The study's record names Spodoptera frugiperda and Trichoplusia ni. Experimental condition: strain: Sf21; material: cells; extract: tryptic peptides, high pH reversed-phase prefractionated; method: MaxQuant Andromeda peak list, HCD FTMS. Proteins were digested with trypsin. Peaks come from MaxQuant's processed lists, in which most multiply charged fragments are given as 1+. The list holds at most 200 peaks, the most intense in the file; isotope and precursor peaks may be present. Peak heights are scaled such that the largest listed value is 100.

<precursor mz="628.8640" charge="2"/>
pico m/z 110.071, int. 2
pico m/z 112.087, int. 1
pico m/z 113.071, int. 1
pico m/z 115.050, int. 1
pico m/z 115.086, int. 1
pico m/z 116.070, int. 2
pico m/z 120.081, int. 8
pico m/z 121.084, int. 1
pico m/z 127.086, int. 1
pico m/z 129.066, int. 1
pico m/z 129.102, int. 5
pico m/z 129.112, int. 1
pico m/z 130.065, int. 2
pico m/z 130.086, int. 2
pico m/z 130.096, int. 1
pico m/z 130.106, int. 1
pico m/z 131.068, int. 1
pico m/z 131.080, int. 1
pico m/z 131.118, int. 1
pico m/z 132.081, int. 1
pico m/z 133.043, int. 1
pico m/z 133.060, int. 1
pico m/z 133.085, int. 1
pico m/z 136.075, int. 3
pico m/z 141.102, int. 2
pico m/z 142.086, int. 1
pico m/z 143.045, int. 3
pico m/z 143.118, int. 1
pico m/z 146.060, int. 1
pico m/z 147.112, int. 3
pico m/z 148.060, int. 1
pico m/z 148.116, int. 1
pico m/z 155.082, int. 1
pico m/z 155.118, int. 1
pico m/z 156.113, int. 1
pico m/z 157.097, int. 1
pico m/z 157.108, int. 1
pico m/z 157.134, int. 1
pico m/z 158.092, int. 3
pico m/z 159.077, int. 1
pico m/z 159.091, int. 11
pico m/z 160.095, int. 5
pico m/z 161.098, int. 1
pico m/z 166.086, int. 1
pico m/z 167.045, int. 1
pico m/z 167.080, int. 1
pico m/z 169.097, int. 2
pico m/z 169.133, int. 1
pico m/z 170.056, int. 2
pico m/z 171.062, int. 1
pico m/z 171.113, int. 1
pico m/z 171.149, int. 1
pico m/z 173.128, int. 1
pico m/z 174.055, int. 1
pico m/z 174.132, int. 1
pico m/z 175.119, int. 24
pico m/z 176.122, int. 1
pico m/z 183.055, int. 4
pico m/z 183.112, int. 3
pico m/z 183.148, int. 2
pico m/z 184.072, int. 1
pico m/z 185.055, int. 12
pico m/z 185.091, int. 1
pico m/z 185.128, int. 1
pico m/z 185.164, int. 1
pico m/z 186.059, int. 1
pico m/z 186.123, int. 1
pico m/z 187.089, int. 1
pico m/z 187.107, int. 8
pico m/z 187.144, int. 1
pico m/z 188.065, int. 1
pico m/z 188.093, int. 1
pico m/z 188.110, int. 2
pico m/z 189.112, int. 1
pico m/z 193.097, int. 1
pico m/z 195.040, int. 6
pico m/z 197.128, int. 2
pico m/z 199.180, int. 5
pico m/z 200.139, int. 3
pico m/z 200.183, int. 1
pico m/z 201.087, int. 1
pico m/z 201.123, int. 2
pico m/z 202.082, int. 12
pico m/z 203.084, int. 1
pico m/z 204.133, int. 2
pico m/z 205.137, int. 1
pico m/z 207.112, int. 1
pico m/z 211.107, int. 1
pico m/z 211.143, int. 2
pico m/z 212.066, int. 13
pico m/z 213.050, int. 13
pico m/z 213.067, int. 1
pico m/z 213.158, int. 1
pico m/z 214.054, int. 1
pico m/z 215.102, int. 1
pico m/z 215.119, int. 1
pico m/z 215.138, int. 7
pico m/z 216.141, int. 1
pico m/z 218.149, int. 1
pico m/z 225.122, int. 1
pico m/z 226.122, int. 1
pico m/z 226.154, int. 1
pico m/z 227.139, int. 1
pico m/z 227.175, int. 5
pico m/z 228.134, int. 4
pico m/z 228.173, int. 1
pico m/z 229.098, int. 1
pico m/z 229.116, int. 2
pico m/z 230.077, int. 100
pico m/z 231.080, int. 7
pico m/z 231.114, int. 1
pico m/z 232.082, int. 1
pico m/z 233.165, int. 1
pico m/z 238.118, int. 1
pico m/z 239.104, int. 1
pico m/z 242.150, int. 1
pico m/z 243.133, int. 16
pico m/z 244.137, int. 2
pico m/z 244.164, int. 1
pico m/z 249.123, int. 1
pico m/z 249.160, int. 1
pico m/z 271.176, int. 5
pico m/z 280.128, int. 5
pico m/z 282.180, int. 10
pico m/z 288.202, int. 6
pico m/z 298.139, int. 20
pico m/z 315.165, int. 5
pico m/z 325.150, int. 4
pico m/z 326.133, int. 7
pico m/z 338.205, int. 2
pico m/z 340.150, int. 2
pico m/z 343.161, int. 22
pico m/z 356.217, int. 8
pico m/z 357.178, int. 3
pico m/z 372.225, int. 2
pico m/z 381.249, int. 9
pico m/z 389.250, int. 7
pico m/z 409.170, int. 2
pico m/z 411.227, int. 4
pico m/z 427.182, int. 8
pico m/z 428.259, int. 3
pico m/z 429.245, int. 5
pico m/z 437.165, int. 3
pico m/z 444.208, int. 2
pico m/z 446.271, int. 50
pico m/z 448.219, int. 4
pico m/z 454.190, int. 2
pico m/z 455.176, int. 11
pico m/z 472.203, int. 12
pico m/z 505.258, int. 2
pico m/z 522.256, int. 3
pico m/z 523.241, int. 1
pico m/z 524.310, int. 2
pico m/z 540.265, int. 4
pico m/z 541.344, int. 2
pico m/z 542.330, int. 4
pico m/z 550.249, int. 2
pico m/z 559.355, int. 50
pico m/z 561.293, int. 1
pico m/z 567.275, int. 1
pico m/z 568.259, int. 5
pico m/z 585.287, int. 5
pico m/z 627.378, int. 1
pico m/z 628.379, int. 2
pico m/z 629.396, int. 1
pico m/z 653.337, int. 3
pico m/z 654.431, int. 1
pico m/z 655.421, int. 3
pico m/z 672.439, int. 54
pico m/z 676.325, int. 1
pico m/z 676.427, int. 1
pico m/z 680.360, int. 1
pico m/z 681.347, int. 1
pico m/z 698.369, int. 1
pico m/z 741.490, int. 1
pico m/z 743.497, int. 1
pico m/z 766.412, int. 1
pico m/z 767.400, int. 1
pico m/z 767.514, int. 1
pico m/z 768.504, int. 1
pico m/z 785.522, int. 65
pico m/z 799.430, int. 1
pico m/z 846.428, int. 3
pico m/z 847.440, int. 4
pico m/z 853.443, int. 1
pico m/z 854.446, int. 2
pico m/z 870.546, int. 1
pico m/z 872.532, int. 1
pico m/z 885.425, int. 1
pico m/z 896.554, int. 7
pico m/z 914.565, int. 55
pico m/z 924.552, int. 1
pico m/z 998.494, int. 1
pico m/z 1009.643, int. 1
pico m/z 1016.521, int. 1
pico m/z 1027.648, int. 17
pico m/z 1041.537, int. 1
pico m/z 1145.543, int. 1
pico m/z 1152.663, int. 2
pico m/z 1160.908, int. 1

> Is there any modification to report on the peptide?
Modifications to report: none.

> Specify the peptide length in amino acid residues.
11 residues in total.

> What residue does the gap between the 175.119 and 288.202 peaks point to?
The gap is 113.083, which matches leucine or isoleucine (L/I), residue mass 113.084.

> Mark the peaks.
y1 175.12
y2 288.20
y3 389.25
y4 446.27
y5 559.36
y6 672.44
y7 785.52
y8 914.57
y9 1027.65
b2 230.08
b3 343.16
b4 472.20
b5 585.29
b6 698.37
y1-H2O 157.11
y1-NH3 158.09
y2-NH3 271.18
y3-NH3 372.23
y4-H2O 428.26
y4-NH3 429.25
y5-H2O 541.34
y5-NH3 542.33
y6-H2O 654.43
y7-H2O 767.51
y8-H2O 896.55
y9-H2O 1009.64
b2-H2O 212.07
b2-NH3 213.05
b3-H2O 325.15
b3-NH3 326.13
b4-H2O 454.19
b4-NH3 455.18
b5-H2O 567.28
b5-NH3 568.26
b6-H2O 680.36
b6-NH3 681.35
a2 202.08
a3 315.17
a4 444.21
int GT-CO 131.08
int LG-CO 143.12
int GT 159.08
int LG 171.11
int TL-CO 187.14
int TL-H2O 197.13
int LL-CO 199.18
int NL-CO 200.14
int TL 215.14
int LE-H2O 225.12
int LL 227.18
int NL 228.13
int LE 243.13
int LEL-H2O 338.21
int LEL 356.22
int NLE 357.18
imm(R-NH3) 112.09
imm(R) 129.11
y1 iso1 176.12
int LL-CO iso1 200.18
a2 iso1 203.08
b2-H2O iso1 213.07
b2-NH3 iso1 214.05
int TL iso1 216.14
b2 iso1 231.08
b2 iso2 232.08
int LE iso1 244.14

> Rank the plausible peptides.
* DNLELLLGTLR (prob. 0.99)

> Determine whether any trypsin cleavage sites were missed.
Zero missed sites.

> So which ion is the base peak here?
m/z 230.077 is assigned as b2, that is, the first 2 residues (DN), charge 1+.

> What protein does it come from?
Uncharacterized protein LOC118264509 (LOC118264509, A0A9R0EGY7, Spodoptera frugiperda), residues 32 to 42; it is shared, with other genes numbering 1.